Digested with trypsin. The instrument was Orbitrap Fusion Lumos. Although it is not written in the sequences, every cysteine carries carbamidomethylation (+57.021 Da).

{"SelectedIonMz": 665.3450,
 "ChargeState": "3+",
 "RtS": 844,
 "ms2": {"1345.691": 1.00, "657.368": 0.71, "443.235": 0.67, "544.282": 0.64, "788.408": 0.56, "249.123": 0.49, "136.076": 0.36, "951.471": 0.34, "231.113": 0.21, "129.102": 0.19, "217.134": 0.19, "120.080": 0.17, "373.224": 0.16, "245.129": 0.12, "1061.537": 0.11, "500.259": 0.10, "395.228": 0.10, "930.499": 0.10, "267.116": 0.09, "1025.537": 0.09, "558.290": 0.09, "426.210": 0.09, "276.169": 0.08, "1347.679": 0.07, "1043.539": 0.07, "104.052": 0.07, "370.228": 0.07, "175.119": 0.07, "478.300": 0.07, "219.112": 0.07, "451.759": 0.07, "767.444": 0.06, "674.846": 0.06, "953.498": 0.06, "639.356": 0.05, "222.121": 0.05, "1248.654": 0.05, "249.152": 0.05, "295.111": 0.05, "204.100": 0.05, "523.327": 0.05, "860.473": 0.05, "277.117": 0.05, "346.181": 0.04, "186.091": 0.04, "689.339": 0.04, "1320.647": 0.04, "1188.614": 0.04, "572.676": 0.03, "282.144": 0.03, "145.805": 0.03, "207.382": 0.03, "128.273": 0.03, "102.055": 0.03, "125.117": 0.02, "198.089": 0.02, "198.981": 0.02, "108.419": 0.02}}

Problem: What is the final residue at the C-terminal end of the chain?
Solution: The residue is arginine (R).

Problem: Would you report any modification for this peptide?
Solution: No, none to report.

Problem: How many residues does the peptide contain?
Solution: Its length is 17 residues.

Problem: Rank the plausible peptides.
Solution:
  EFPFKPPSIYMITPNGR (0.99)

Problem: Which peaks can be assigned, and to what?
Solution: 175.119 = y1; 346.181 = y3; 443.235 = y4; 222.121 = y4++; 544.282 = y5; 657.368 = y6; 788.408 = y7; 951.471 = y8; 1345.691 = y12; 277.117 = b2; 426.210 = y4-NH3; 639.356 = y6-H2O; 1025.537 = b9-H2O; 1188.614 = b10-H2O; 102.055 = a1; 249.123 = a2; 217.134 = internal FP-CO; 245.129 = internal FP; 267.116 = internal YM-CO; 276.169 = internal FK; 282.144 = internal PPS; 295.111 = internal YM; 373.224 = internal PFK; 395.228 = internal PPSI; 558.290 = internal PPSIY; 104.052 = M immonium; 120.080 = F immonium; 136.076 = Y immonium

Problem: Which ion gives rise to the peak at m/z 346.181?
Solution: The ion y3 accounts for m/z 346.181: the last 3 residues (NGR), charge 1+.

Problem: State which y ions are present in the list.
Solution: y1, y3, y4, y5, y6, y7, y8 and y12.

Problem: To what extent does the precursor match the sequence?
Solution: From the calculated m/z, 665.3450, an error of 0.0 ppm follows.